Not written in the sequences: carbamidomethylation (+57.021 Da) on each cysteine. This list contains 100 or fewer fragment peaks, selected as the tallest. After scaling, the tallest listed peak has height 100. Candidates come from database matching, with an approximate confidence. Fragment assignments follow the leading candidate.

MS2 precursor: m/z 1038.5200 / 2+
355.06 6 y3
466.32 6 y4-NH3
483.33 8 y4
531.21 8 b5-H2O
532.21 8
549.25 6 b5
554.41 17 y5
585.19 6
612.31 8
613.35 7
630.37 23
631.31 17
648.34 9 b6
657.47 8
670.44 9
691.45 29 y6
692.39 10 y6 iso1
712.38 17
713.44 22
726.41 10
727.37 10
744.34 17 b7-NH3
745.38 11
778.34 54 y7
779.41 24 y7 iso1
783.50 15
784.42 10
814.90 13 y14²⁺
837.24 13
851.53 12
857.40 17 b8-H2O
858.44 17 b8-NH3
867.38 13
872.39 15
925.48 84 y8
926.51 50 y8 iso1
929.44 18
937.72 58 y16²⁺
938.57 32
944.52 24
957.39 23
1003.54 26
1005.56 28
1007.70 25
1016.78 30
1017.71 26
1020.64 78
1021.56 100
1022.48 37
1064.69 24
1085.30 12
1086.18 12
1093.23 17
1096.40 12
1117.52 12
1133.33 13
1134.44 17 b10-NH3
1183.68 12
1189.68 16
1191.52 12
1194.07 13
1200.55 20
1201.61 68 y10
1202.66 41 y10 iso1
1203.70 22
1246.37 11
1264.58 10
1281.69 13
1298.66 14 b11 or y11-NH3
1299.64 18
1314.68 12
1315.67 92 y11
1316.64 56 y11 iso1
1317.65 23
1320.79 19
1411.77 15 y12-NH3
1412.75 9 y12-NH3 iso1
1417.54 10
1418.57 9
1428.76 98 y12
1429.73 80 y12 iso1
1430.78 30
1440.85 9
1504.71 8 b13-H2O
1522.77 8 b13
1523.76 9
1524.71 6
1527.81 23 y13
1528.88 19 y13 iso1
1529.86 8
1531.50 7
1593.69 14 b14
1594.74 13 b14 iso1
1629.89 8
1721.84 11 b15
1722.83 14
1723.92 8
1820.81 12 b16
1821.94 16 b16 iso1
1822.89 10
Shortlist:
#1 SDMNTVLNYIFSHAQVTK(+8.01) (confidence 99%)
Mods: a heavy SILAC label on K18
Monoisotopic mass: 2075.0237 Da
Intensity explained: 49%
Protein: Acetyl-CoA carboxylase 1 (ACACA, Q13085)
Residues: 1019-1036
Protein's organism: Homo sapiens
Neutral mass: 2075.025 Da
Residues the ladder does not order: S1-D2, M3-N4, Y9-I10, T17-K18

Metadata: The biological material was derived from Homo sapiens. Experimental condition: strain: 293T; material: cell lysate; extract: streptavidin affinity purification. enzyme=trypsin. Spectrometer: LTQ Orbitrap Velos. Fragment masses are of low resolution, good to about 0.5 m/z.